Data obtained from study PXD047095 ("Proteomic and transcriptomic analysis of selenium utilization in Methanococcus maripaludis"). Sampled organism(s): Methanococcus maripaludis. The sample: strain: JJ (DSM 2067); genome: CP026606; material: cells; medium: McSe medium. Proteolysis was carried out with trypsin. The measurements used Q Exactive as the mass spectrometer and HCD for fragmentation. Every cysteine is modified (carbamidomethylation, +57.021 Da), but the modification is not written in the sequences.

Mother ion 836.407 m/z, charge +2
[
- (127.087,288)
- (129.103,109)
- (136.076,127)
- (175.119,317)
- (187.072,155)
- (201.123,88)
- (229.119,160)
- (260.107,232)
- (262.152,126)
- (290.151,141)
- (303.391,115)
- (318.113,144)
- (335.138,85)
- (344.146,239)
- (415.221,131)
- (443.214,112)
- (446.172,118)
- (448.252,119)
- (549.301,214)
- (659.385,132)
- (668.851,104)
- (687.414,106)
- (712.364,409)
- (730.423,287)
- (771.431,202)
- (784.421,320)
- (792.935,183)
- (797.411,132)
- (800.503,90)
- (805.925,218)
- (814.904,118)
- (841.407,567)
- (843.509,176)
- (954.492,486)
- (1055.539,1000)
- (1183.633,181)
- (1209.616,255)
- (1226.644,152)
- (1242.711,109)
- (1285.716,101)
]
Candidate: DAMQK(carb)TIEYTSVSR, probable
PTMs: carbamylation on K5
Elemental formula: C69H114N20O26S
Cleavages seen: 11 of 13
Species: Methanococcus maripaludis
Neutral mass: 1670.799 Da
Residues whose order the peaks leave open: D1-A2, S11-V12
Ions assigned: 175.119 y(1); 262.152 y(2); 448.252 y(4); 549.301 y(5); 712.364 y(6); 841.407 y(7); 954.492 y(8); 1055.539 y(9); 1226.644 y(10); 187.072 b(2); 318.113 b(3); 446.172 b(4); 1209.616 y(10)-NH3; 668.851 y(11)-H2O 2+; 260.107 internal MQ; 136.076 imm(Y)